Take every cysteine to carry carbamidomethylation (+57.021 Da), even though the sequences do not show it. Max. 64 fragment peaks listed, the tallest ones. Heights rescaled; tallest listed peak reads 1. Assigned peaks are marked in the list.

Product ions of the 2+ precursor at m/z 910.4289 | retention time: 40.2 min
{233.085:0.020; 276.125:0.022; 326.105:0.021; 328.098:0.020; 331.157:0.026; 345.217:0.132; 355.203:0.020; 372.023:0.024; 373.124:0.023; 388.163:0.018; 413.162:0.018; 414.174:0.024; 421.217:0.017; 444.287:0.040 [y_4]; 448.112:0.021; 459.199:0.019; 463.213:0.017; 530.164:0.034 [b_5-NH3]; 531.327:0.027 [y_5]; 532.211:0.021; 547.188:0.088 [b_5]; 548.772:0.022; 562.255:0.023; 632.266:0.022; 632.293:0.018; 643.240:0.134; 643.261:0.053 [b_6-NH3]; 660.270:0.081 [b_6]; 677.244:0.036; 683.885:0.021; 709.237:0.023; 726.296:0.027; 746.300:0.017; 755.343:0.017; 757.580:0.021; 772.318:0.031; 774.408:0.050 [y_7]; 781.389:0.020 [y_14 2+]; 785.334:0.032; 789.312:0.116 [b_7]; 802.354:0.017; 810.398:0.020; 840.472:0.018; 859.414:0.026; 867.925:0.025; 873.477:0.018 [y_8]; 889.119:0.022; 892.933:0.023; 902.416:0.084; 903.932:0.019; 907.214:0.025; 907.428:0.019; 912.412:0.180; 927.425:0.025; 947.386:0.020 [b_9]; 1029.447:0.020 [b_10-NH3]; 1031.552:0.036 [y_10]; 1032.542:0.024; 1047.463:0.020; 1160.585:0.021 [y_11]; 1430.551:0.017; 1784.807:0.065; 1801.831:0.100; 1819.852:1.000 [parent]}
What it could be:
- SNGCQIEGTVENSVIGR (confidence 99%)
Mods: only the fixed ones; Formula: C72H122N24O29S; Theoretical neutral mass: 1818.8530 Da; Bonds covered: 8 of 16; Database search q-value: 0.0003; Specificity: one end was not made by the enzyme; Residues the ladder does not order: S1-G3, C4-Q5, G8-T9, E11-N12, V14-R17

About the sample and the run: enzyme=trypsin.